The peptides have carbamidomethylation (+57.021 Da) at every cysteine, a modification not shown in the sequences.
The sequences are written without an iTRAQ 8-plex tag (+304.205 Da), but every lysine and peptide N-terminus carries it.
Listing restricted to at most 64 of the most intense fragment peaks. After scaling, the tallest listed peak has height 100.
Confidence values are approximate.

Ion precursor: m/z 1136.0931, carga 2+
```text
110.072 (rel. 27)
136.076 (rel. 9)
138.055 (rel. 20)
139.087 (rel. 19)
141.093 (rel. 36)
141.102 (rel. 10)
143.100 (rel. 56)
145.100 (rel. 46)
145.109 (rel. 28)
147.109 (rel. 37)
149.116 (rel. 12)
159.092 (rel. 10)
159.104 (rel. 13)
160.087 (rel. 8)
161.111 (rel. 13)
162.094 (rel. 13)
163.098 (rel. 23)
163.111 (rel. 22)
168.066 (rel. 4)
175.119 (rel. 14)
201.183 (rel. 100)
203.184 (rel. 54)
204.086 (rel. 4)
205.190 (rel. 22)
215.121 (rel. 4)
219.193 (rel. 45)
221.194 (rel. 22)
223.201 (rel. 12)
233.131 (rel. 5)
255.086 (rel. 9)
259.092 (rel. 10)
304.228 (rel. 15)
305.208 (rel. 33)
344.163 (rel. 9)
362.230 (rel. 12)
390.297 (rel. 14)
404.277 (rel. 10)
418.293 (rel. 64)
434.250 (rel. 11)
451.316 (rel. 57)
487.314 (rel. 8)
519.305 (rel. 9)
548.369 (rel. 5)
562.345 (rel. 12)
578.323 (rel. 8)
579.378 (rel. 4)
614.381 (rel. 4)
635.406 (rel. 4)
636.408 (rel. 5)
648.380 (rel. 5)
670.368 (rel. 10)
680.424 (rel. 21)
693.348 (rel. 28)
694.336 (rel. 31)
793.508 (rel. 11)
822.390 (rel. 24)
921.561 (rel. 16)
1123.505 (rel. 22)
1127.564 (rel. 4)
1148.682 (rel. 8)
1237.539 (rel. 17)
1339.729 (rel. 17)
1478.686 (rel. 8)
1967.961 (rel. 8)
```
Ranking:
  ICDQ(deam)WDNLGALTQK, 95%
Modifications: deamidation on Q4
Formula: C85[13C]14H159N25[15N]2O31S
Monoisotopic mass: 2270.1826 Da
Precursor mass error: -4.8 ppm
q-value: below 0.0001
Protein's organism: Homo sapiens
Observed mass: 2270.172 Da
Order not shown by the fragments: W5-D6, G9-A10
Marked peaks:
mz,ion
159.092,imm. W
390.297,a1
418.293,b1
451.316,y1
562.345,y2-NH3
578.323,b2
579.378,y2
680.424,y3
693.348,b3
793.508,y4
822.390,b4
921.561,y6
1123.505,b6
1127.564,prec-NH3^2
1148.682,y8
1237.539,b7
1478.686,b10

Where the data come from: Species sampled: Homo sapiens. The sample: material: uterosacral ligament connective tissue. Proteolysis: trypsin. Spectra were acquired on Q Exactive.